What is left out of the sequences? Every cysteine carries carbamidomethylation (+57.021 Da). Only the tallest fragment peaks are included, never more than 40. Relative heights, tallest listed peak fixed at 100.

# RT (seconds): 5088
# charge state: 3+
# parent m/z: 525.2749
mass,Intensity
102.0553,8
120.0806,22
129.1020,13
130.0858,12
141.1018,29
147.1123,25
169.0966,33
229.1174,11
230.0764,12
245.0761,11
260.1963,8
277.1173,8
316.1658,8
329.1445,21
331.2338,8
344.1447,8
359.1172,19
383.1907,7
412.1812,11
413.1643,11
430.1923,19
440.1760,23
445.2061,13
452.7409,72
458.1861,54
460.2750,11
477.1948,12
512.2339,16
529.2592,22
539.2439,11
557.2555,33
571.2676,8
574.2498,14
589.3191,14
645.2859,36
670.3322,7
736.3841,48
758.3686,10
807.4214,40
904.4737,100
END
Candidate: VGGDEVIPAFEEAIK
Probability: 0.99
PTMs: none; Mass error: -0.4 ppm; Matched intensity: 93%; Bonds covered: 11 of 14; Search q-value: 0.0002; Order not fixed by the main ion series: V1-D4
Marked peaks: 904.4737 = y8; 452.7409 = y8 2+; 458.1861 = b5; 736.3841 = y6; 807.4214 = y7; 645.2859 = int PAFEEA; 557.2555 = b6; 169.0966 = int PA; 141.1018 = int PA-CO; 147.1123 = y1; 440.1760 = b5-H2O; 120.0806 = F immonium; 529.2592 = a6; 329.1445 = b4; 359.1172 = int GGDE; 430.1923 = a5; 589.3191 = y5; 574.2498 = int PAFEE; 445.2061 = int PAFE; 129.1020 = a2; 477.1948 = int AFEE; 230.0764 = int GGD; 130.0858 = y1-NH3; 245.0761 = int DE; 539.2439 = b6-H2O; 460.2750 = y4; 229.1174 = int EV; 260.1963 = y2; 277.1173 = int FE; 344.1447 = int DEV; 331.2338 = y3; 102.0553 = E immonium; 316.1658 = int PAF; 670.3322 = b7

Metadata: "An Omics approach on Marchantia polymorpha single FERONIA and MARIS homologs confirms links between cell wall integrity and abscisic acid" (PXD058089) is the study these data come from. The biological source of the sample is Marchantia polymorpha. Recorded for this sample: run type: fraction series; material: thallus with rhizoids; pooled conditions: Tak-1, Tak-2, Mpfer-1, Mpmri-1; extract: strong cation exchange fractionation; fraction: SCX fraction 5. The digesting enzyme was trypsin. MS/MS on Q Exactive Plus, fragmentation by HCD.